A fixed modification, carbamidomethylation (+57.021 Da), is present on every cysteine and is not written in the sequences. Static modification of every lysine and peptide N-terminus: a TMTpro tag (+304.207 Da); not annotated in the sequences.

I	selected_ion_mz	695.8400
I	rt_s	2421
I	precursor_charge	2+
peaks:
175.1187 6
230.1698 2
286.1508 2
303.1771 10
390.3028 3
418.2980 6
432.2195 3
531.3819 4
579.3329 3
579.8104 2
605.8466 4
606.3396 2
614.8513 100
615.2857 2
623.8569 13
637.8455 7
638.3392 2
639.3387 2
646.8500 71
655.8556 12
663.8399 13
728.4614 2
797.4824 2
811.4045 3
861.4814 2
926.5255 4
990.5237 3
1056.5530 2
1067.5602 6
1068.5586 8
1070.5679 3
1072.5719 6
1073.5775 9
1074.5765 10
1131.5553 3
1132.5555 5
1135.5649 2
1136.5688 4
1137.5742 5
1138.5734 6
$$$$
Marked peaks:
ion	m/z
y1	175.1187
y2	303.1771
y3	432.2195
b1	418.2980
b2	531.3819
y2-NH3	286.1508
y5-H3PO4	615.2857
b4-CH4SO	728.4614
b5-H3PO4	861.4814
b6-H3PO4	990.5237
a1	390.3028
prec-H3PO4++	646.8500
prec-CH4SO++	663.8399
Sequence: LLM(+15.99)NS(+79.97)EQR - very high, 99%
PTMs: oxidation on M3 and phosphorylation on S5 | Formula: C48[13C]7H97N14[15N]2O21PS | Precursor error: +0.5 ppm | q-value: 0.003 | Protein match: Guided entry of tail-anchored proteins factor CAMLG (CAMLG, P49069) | Taxon: Homo sapiens | Measured neutral mass: 1389.665 Da | Order not fixed by the main ion series: M3-S5

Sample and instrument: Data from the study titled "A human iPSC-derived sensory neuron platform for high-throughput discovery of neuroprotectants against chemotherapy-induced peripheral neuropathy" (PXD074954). Species: Homo sapiens. Sample details: run type: fraction series; extract: Fe-NTA phosphopeptide enrichment; fraction: 13. The sample was digested using trypsin. Acquisition: HCD on Orbitrap Ascend.